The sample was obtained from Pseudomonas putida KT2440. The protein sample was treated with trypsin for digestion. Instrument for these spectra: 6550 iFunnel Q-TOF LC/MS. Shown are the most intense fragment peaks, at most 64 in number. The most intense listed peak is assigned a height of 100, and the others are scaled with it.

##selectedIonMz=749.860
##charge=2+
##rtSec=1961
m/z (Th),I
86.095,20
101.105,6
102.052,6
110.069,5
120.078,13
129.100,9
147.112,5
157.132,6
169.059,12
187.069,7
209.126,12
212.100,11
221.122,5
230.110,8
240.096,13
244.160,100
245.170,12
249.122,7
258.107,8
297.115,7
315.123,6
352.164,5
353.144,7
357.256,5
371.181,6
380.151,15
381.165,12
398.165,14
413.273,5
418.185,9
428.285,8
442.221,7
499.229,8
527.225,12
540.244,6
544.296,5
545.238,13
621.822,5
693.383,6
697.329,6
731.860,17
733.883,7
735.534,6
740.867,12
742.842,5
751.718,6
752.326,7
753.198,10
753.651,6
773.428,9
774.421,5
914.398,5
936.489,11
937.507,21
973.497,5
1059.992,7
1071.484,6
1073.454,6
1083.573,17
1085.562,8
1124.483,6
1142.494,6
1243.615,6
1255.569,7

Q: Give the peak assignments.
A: 86.10: imm(L/I); 147.11: y1; 169.06: b2-H2O; 187.07: b2; 230.11: a3; 240.10: b3-H2O; 258.11: b3; 297.12: b4-H2O; 357.26: y3; 398.17: b5-H2O; 428.29: y4; 545.24: b6-H2O; 740.87: precursor-H2O(2+); 773.43: y7; 936.49: y8; 1083.57: y9; 1124.48: b11-H2O; 1142.49: b11; 1255.57: b12

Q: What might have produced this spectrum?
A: EGAGTFYDMVAIPK
Posterior probability: 0.99
Close rivals: none

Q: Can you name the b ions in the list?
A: b2, b3, b11 and b12.

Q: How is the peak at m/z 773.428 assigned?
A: m/z 773.428 is y7: the last 7 residues (DMVAIPK), charge 1+.

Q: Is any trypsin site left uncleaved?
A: No missed cleavages.